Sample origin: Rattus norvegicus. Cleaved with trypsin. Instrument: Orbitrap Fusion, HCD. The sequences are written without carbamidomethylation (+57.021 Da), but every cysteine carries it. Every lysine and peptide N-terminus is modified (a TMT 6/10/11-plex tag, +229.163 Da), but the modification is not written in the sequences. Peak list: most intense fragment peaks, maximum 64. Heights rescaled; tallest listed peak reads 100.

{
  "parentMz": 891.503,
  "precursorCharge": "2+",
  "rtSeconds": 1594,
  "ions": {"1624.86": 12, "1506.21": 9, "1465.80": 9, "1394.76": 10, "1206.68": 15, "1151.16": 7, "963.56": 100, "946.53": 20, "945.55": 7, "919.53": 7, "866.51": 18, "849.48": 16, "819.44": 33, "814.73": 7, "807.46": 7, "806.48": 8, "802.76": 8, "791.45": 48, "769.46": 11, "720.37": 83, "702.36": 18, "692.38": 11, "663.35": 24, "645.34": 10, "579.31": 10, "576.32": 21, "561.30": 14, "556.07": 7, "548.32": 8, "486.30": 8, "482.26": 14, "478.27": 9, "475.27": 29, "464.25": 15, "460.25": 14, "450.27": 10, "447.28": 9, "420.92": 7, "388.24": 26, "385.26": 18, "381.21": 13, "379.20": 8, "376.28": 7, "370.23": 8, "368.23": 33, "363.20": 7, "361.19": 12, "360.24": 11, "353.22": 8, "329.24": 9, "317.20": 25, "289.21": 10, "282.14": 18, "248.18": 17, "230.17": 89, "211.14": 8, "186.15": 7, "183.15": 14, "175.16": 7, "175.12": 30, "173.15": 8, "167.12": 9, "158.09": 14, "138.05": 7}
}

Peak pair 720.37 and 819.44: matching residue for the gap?
The spacing comes out at 99.07. That corresponds to valine (V), residue mass 99.07.

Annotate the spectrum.
963.56 -> y9, 230.17 -> whole tag, 720.37 -> b6, 791.45 -> a7, 368.23 -> y3-17, 819.44 -> b7, 175.12 -> y1, 475.27 -> b3, 388.24 -> b2, 317.20 -> b1, 663.35 -> b5, 576.32 -> b4, 946.53 -> y9-17, 702.36 -> b6-18, 866.51 -> y8, 385.26 -> y3, 282.14 -> int PPS, 849.48 -> y8-17, 1206.68 -> y12, 158.09 -> y1-17, 482.26 -> int PPSVT, 183.15 -> int PL-28, 381.21 -> int PPSV, 769.46 -> y7, 692.38 -> a6, 360.24 -> a2, 289.21 -> a1, 1394.76 -> y14, 579.31 -> int PPPSVT, 645.34 -> b5-18, 447.28 -> a3, 1465.80 -> y15, 478.27 -> int PPPSV, 548.32 -> a4, 379.20 -> int PPPS, 211.14 -> int PL, 486.30 -> y4, 370.23 -> b2-18, 945.55 -> y9-18

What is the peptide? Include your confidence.
SASTSGVPPPSVTPLR, 99%

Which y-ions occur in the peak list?
y1, y3, y4, y7, y8, y9, y12, y14 and y15.

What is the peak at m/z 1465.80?
m/z 1465.80 is assigned as y15, that is, the last 15 residues (ASTSGVPPPSVTPLR), charge 1+.